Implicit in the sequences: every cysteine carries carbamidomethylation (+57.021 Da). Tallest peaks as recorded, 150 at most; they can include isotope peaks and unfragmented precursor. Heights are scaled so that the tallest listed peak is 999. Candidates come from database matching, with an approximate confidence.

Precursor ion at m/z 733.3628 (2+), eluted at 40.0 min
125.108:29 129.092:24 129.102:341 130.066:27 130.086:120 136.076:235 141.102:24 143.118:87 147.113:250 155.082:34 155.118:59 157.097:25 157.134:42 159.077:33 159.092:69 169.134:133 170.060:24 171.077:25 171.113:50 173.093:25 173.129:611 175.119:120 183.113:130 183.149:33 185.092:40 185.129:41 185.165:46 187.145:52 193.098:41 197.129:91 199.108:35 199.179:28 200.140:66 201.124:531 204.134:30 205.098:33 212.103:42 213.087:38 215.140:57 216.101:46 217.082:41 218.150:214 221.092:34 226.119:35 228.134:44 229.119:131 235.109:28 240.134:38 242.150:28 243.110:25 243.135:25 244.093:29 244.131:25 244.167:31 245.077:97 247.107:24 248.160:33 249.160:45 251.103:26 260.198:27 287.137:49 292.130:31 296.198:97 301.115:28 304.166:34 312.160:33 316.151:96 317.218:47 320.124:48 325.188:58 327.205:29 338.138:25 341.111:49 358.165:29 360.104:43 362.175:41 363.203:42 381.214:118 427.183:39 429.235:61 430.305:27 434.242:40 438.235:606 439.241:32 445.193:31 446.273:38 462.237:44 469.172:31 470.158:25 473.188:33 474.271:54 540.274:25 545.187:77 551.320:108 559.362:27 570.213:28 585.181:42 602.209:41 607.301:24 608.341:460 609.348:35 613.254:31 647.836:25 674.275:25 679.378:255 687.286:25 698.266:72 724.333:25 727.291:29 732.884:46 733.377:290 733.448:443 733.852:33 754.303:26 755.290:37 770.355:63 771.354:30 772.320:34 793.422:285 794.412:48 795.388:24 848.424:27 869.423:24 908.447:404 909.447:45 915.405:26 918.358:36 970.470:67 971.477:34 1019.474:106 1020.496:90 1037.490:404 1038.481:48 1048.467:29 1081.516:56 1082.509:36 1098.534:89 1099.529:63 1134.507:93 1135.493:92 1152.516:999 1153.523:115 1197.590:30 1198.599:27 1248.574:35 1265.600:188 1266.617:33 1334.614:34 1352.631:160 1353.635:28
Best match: LSIN[Deamidated]EDNAGIGYAK - secure
Modifications: deamidation on N4
Monoisotopic mass: 1464.7096 Da
Matched intensity: 64%
Bonds covered: 13 of 13
Measured neutral mass: 1464.711 Da
Order taken from the database: none
What each peak is: 147.113 y1, 218.150 y2, 381.214 y3, 438.235 y4, 551.320 y5, 608.341 y6, 679.378 y7, 793.422 y8, 908.447 y9, 1037.490 y10, 1152.516 y11, 1265.600 y12, 1352.631 y13, 201.124 b2, 429.235 b4, 915.405 b9, 1248.574 b12, 129.102 y1-H2O, 130.086 y1-NH3, 200.140 y2-H2O, 363.203 y3-H2O, 1019.474 y10-H2O, 1134.507 y11-H2O, 1135.493 y11-NH3, 1334.614 y13-H2O, 183.113 b2-H2O, 296.198 b3-H2O, 173.129 a2, 143.118 GI-CO internal, 171.113 GI internal, 193.098 GY-CO internal, 217.082 N[Deamidated]E-CO internal, 221.092 GY internal, 228.134 GIG internal, 229.119 IN[Deamidated] internal, 235.109 YA internal, 242.150 AGI internal, 243.110 NAG internal, 245.077 N[Deamidated]E internal, 292.130 GYA internal, 301.115 DNA internal, 316.151 SIN[Deamidated] internal, 360.104 N[Deamidated]ED internal, 445.193 SIN[Deamidated]E internal, 473.188 IN[Deamidated]ED internal, 136.076 immonium Y, 439.241 y4 iso1, 609.348 y6 iso1, 909.447 y9 iso1, 1153.523 y11 iso1, 1353.635 y13 iso1

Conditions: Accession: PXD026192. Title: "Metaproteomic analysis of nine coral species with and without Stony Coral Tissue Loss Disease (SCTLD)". Experimental condition: organism: Meandrina meandrites; material: coral nubbin (tissue with skeleton). The peptides come from proteins digested with trypsin. Analysis was carried out on Orbitrap Fusion Lumos.